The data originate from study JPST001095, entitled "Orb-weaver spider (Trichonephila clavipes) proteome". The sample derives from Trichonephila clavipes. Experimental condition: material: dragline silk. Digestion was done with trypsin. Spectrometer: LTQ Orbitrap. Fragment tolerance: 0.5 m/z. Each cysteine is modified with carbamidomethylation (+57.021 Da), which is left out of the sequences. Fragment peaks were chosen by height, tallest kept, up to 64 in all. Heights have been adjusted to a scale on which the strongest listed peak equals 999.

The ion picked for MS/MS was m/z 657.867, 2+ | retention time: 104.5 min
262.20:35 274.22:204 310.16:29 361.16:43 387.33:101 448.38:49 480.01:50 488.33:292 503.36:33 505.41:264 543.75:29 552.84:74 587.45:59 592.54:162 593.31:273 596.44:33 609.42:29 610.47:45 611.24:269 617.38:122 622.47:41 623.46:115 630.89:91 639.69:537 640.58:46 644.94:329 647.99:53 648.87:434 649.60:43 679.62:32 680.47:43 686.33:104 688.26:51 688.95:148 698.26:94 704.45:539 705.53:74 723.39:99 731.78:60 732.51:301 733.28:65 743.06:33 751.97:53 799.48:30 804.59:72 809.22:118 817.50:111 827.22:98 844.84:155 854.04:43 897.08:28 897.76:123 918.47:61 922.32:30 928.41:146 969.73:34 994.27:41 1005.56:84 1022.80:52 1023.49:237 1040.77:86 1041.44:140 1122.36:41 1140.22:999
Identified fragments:
| m/z | ion |
|---|---|
| 274.22 | y2+ |
| 387.33 | y3+ |
| 488.33 | y4+ |
| 617.38 | y5+ |
| 704.45 | y6+ |
| 817.50 | y7+ |
| 918.47 | y8+ |
| 1005.56 | y9+ |
| 503.36 | y9++ |
| 552.84 | y10++ |
| 310.16 | b3+ |
| 611.24 | b6+ |
| 698.26 | b7+ |
| 928.41 | b9+ |
| 1041.44 | b10+ |
| 686.33 | y6-H2O+ |
| 593.31 | b6-H2O+ |
| 680.47 | b7-H2O+ |
| 1023.49 | b10-H2O+ |
| 648.87 | prec-H2O++ |
| 705.53 | y6+ isotope |
Candidate: [-17.0265]-QVVSTLSETLVR (prob. 0.99)
Mods: cyclisation to pyroglutamate on the N-terminus
Formula: C57H99N15O20
Theoretical neutral mass: 1313.7191 Da
Share of listed intensity explained: 42%
Taxon: Trichonephila clavipes
Neutral mass: 1313.719 Da